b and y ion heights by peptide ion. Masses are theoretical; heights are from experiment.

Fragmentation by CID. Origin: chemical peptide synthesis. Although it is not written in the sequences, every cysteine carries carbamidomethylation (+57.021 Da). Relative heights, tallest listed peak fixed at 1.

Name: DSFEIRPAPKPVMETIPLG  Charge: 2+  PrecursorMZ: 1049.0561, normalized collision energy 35
  1895.046/0.01 [y17]
  1811.936/0.43 [b16]
  1747.978/0.01 [y16]
  1698.852/0.03 [b15]
  1618.935/0.01 [y15]
  1597.804/0.06 [b14]
  1505.851/0.04 [y14]
  1468.762/0.05 [b13]
  1349.750/0.11 [y13]
  1337.721/0.17 [b12]
  1252.697/0.01 [y12]
  1238.653/0.02 [b11]
  1181.660/0.04 [y11]
  1141.600/0.45 [b10]
  1084.607/0.01 [y10]
  1013.505/0.07 [b9]
  1011.540/0.25 [b18++]
  991.543/0.33 [y18++]
  956.512/0.06 [y9]
  954.998/0.07 [b17++]
  948.027/0.03 [y17++]
  916.452/0.75 [b8]
  906.472/1.00 [b16++]
  874.492/0.03 [y16++]
  859.459/0.02 [y8]
  849.930/0.15 [b15++]
  845.415/0.03 [b7]
  809.971/0.11 [y15++]
  799.406/0.10 [b14++]
  760.391/0.02 [y7]
  753.429/0.02 [y14++]
  748.362/0.86 [b6]
  734.884/0.02 [b13++]
  675.378/0.01 [y13++]
  669.364/0.02 [b12++]
  629.350/0.01 [y6]
  619.830/0.01 [b11++]
  592.261/0.05 [b5]
  591.334/0.01 [y11++]
  571.304/0.01 [b10++]
  507.256/0.01 [b9++]
  500.308/0.01 [y5]
  479.177/0.09 [b4]
  399.260/0.02 [y4]
  350.135/0.01 [b3]

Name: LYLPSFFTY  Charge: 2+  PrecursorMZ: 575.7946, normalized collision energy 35
  1037.498/0.02 [y8]
  969.508/0.59 [b8]
  874.435/0.03 [y7]
  868.460/0.24 [b7]
  761.350/1.00 [y6]
  721.392/0.67 [b6]
  664.298/0.07 [y5]
  487.292/0.09 [b4]
  430.197/0.51 [y3]
  390.239/0.62 [b3]
  283.129/0.21 [y2]
  277.155/0.47 [b2]
  182.081/0.36 [y1]

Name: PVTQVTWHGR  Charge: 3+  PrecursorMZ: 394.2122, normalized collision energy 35
  984.501/0.01 [y8]
  883.453/0.01 [y7]
  812.430/0.01 [b7]
  755.395/0.05 [y6]
  656.326/0.08 [y5]
  626.351/0.02 [b6]
  555.279/0.12 [y4]
  542.288/0.24 [y9++]
  525.303/0.06 [b5]
  503.759/0.01 [b9++]
  492.754/1.00 [y8++]
  475.248/0.02 [b8++]
  442.230/0.03 [y7++]
  426.235/0.05 [b4]
  378.201/0.02 [y6++]
  369.199/0.12 [y3]
  328.667/0.08 [y5++]
  298.176/0.02 [b3]
  278.143/0.04 [y4++]
  232.140/0.06 [y2]
  197.128/0.10 [b2]
  185.103/0.03 [y3++]
  175.119/0.01 [y1]

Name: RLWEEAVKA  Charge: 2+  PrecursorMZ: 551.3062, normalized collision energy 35
  1012.557/0.01 [b8]
  945.504/0.01 [y8]
  884.462/1.00 [b7]
  832.420/0.01 [y7]
  785.394/0.23 [b6]
  714.357/0.13 [b5]
  646.341/0.01 [y6]
  585.314/0.08 [b4]
  517.298/0.05 [y5]
  506.782/0.03 [b8++]
  456.272/0.02 [b3]
  442.735/0.01 [b7++]
  416.714/0.01 [y7++]
  393.201/0.02 [b6++]
  388.255/0.04 [y4]
  357.682/0.01 [b5++]
  317.218/0.03 [y3]
  293.161/0.01 [b4++]
  270.192/0.01 [b2]
  259.153/0.01 [y5++]
  218.150/0.14 [y2]

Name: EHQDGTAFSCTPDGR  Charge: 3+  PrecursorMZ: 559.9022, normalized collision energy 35
  1234.479/0.02 [b11]
  1168.505/0.01 [y11]
  1133.432/0.03 [b10]
  1010.436/0.01 [y9]
  973.401/0.10 [b9]
  939.399/0.08 [y8]
  886.369/0.25 [b8]
  792.331/0.35 [y7]
  752.294/0.03 [b14++]
  739.301/0.44 [b7]
  723.783/0.08 [b13++]
  706.299/0.20 [y13++]
  705.298/0.51 [y6]
  668.263/0.09 [b6]
  666.270/0.05 [b12++]
  642.270/0.03 [y12++]
  617.743/0.68 [b11++]
  584.756/0.03 [y11++]
  567.219/0.04 [b10++]
  567.216/0.04 [b5]
  545.268/0.75 [y5]
  510.194/0.09 [b4]
  505.722/0.10 [y9++]
  487.204/0.55 [b9++]
  470.203/0.45 [y8++]
  444.220/1.00 [y4]
  443.688/0.19 [b8++]
  396.669/0.24 [y7++]
  395.167/0.05 [b3]
  370.154/0.07 [b7++]
  353.153/0.13 [y6++]
  347.167/0.05 [y3]
  334.635/0.03 [b6++]
  284.112/0.03 [b5++]
  273.138/0.06 [y5++]
  267.109/0.04 [b2]
  255.601/0.02 [b4++]
  232.140/0.15 [y2]
  222.614/0.10 [y4++]
  198.087/0.01 [b3++]
  175.119/0.02 [y1]
  174.087/0.01 [y3++]

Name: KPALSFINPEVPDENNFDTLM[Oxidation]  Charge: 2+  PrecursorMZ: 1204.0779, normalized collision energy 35
  1997.880/0.01 [y17]
  1912.944/0.05 [b17]
  1910.848/0.01 [y16]
  1765.875/0.04 [b16]
  1763.779/0.02 [y15]
  1651.833/0.11 [b15]
  1650.695/0.18 [y14]
  1537.790/0.24 [b14]
  1536.652/0.51 [y13]
  1439.599/0.01 [y12]
  1408.747/0.08 [b13]
  1310.557/0.15 [y11]
  1293.720/0.03 [b12]
  1211.489/1.00 [y10]
  1196.667/0.01 [b11]
  1121.555/0.28 [b20++]
  1114.436/0.01 [y9]
  1097.599/0.20 [b10]
  1065.013/0.06 [b19++]
  1014.489/0.04 [b18++]
  999.409/0.05 [y8]
  968.556/0.02 [b9]
  956.976/0.02 [b17++]
  883.441/0.01 [b16++]
  871.504/0.53 [b8]
  870.366/0.05 [y7]
  826.420/0.01 [b15++]
  769.398/0.02 [b14++]
  757.461/0.26 [b7]
  756.323/0.02 [y6]
  647.364/0.01 [b12++]
  644.377/0.04 [b6]
  642.280/0.02 [y5]
  598.837/0.01 [b11++]
  549.303/0.01 [b10++]
  497.308/0.02 [b5]
  495.212/0.01 [y4]
  410.276/0.02 [b4]
  380.185/0.01 [y3]

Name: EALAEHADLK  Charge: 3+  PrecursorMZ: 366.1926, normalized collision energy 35
  837.374/0.01 [b8]
  783.400/0.01 [y7]
  722.347/0.01 [b7]
  651.310/0.01 [b6]
  583.320/0.01 [y5]
  514.251/0.01 [b5]
  484.264/0.03 [y9++]
  475.733/0.01 [b9++]
  448.745/0.08 [y8++]
  446.261/0.02 [y4]
  419.190/0.02 [b8++]
  392.203/1.00 [y7++]
  385.208/0.01 [b4]
  375.224/0.01 [y3]
  361.677/0.01 [b7++]
  356.685/0.56 [y6++]
  326.158/0.01 [b6++]
  314.171/0.02 [b3]
  292.164/0.04 [y5++]
  260.197/0.10 [y2]
  201.087/0.02 [b2]
  188.116/0.01 [y3++]
  147.113/0.04 [y1]

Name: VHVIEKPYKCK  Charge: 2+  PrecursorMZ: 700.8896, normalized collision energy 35
  1301.703/0.01 [y10]
  1254.666/0.02 [b10]
  1164.645/0.95 [y9]
  1094.636/0.25 [b9]
  1065.576/0.98 [y8]
  966.541/0.09 [b8]
  952.492/0.48 [y7]
  823.449/0.51 [y6]
  803.477/0.02 [b7]
  706.425/0.10 [b6]
  695.354/0.21 [y5]
  651.355/0.61 [y10++]
  627.837/0.31 [b10++]
  598.302/0.05 [y4]
  582.826/0.35 [y9++]
  578.330/0.56 [b5]
  547.821/0.07 [b9++]
  533.292/0.02 [y8++]
  476.750/0.01 [y7++]
  449.287/0.21 [b4]
  435.238/0.07 [y3]
  402.242/0.01 [b7++]
  348.181/0.01 [y5++]
  336.203/1.00 [b3]
  307.143/0.24 [y2]
  237.135/0.72 [b2]

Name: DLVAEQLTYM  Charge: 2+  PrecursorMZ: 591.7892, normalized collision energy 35
  1067.544/0.01 [y9]
  1033.520/0.93 [b9]
  954.460/0.18 [y8]
  870.457/0.80 [b8]
  855.392/0.51 [y7]
  784.355/0.30 [y6]
  769.409/0.76 [b7]
  656.325/0.92 [b6]
  655.312/0.90 [y5]
  528.266/1.00 [b5]
  527.253/0.93 [y4]
  414.169/0.41 [y3]
  399.224/0.20 [b4]
  328.187/0.34 [b3]
  313.122/0.60 [y2]
  229.118/0.23 [b2]

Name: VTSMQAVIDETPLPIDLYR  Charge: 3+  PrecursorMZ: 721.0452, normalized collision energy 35
  1385.698/0.05 [b13]
  1331.684/0.02 [y11]
  1272.614/0.01 [b12]
  1216.657/0.01 [y10]
  1175.561/0.32 [b11]
  1087.615/0.05 [y9]
  1074.514/0.12 [b10]
  1031.530/0.03 [y18++]
  986.567/1.00 [y8]
  981.006/0.11 [y17++]
  945.471/0.05 [b9]
  889.514/0.10 [y7]
  871.970/0.05 [y15++]
  830.444/0.40 [b8]
  807.940/0.10 [y14++]
  776.430/0.79 [y6]
  772.422/0.12 [y13++]
  679.377/0.12 [y5]
  666.346/0.54 [y11++]
  618.292/0.08 [b6]
  608.832/0.04 [y10++]
  566.293/0.12 [y4]
  547.254/0.10 [b5]
  544.311/0.16 [y9++]
  493.787/0.45 [y8++]
  451.266/0.06 [y3]
  445.261/0.03 [y7++]
  419.196/0.02 [b4]
  388.719/0.21 [y6++]
  340.192/0.01 [y5++]
  338.182/0.03 [y2]
  288.155/0.02 [b3]
  226.137/0.01 [y3++]

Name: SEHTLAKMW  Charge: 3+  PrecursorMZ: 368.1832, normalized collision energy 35
  767.405/0.03 [b7]
  749.401/0.03 [y6]
  648.354/0.05 [y5]
  639.310/0.03 [b6]
  568.273/0.05 [b5]
  535.270/1.00 [y4]
  508.255/0.37 [y8++]
  464.233/0.22 [y3]
  455.188/0.11 [b4]
  449.726/0.51 [b8++]
  443.734/0.47 [y7++]
  384.206/0.04 [b7++]
  375.204/0.04 [y6++]
  354.141/0.12 [b3]
  336.138/0.18 [y2]
  324.681/0.09 [y5++]
  320.158/0.03 [b6++]
  284.640/0.27 [b5++]
  268.138/0.08 [y4++]
  232.620/0.01 [y3++]
  228.098/0.04 [b4++]
  217.082/0.08 [b2]
  205.097/0.72 [y1]
  177.574/0.01 [b3++]

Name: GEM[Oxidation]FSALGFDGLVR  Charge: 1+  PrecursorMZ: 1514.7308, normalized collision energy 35
  1457.709/0.01 [y13]
  1340.619/0.04 [b13]
  1328.667/0.42 [y12]
  1241.551/0.03 [b12]
  1181.631/0.15 [y11]
  1128.467/0.01 [b11]
  1071.445/0.01 [b10]
  1034.563/0.09 [y10]
  956.418/0.01 [b9]
  947.531/0.12 [y9]
  876.494/0.06 [y8]
  809.350/0.01 [b8]
  763.410/0.06 [y7]
  752.328/0.01 [b7]
  706.388/0.01 [y6]
  559.320/0.05 [y5]
  444.293/1.00 [y4]

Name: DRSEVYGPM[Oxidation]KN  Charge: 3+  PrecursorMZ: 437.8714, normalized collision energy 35
  1051.451/0.01 [b9]
  824.397/0.01 [y7]
  807.363/0.14 [b7]
  750.342/0.37 [b6]
  725.329/0.18 [y6]
  598.790/0.01 [y10++]
  590.277/0.12 [b10++]
  587.278/0.97 [b5]
  562.265/0.88 [y5]
  526.229/0.16 [b9++]
  520.740/0.01 [y9++]
  505.244/0.78 [y4]
  488.210/0.23 [b4]
  477.223/0.01 [y8++]
  452.712/0.02 [b8++]
  412.702/0.07 [y7++]
  408.191/0.04 [y3]
  404.185/1.00 [b7++]
  375.674/0.45 [b6++]
  363.168/0.87 [y6++]
  359.167/0.01 [b3]
  294.143/0.10 [b5++]
  281.636/0.74 [y5++]
  272.135/0.02 [b2]
  261.156/0.10 [y2]
  253.126/0.32 [y4++]
  244.609/0.05 [b4++]
  180.087/0.01 [b3++]
  133.061/0.01 [y1]
  131.081/0.01 [y2++]